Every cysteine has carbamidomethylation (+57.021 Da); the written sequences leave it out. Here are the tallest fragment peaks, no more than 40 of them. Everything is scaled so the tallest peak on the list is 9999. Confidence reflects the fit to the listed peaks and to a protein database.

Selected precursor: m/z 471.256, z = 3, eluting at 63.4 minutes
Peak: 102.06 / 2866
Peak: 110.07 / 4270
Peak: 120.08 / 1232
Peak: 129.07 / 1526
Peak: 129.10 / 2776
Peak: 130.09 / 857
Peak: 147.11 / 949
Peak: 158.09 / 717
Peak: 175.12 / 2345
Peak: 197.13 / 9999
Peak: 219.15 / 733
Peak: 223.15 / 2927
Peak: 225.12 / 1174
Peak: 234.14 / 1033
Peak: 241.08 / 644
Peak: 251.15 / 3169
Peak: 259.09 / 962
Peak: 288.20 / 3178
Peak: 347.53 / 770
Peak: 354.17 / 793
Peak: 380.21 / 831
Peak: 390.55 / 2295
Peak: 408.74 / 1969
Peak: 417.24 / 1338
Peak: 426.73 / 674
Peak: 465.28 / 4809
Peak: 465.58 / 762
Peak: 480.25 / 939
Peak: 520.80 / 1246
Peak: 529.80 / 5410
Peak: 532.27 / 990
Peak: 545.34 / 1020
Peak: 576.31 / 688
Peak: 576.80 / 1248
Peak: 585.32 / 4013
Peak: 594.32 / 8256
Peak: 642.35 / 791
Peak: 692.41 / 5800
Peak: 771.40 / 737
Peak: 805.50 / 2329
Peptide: [Gln->pyro-Glu]-QIEEIRKDELR
Assignment confidence: 99%
Elemental formula: C60H102N18O21
Theoretical neutral mass: 1410.7467 Da
Bond coverage: 8 of 10
From protein: Electron carrier protein (BATR1942_02915, A0ABN3Z7X8)
Position in protein: 51-61
Residues whose order the peaks leave open: Q1-I2, R6-K7
Marked peaks:
  102.06 E immonium
  158.09 y1-NH3
  175.12 y1
  197.13 a2
  225.12 b2
  241.08 internal-EE-H2O
  259.09 internal-EE
  288.20 y2
  354.17 b3
  408.74 y6 2+
  417.24 y3
  465.28 y7 2+
  465.58 p-NH3 3+
  520.80 y8-H2O 2+
  529.80 y8 2+
  532.27 y4
  585.32 y9-H2O 2+
  594.32 y9 2+
  642.35 y5-H2O

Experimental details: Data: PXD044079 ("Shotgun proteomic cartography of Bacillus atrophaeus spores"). The sample comes from Bacillus atrophaeus ATCC 9372. Sample details: strain: ATCC 9372; material: spores; extract: SDS-PAGE single band, trypsin digest. The digestion used trypsin. Instrument of acquisition: Q Exactive HF.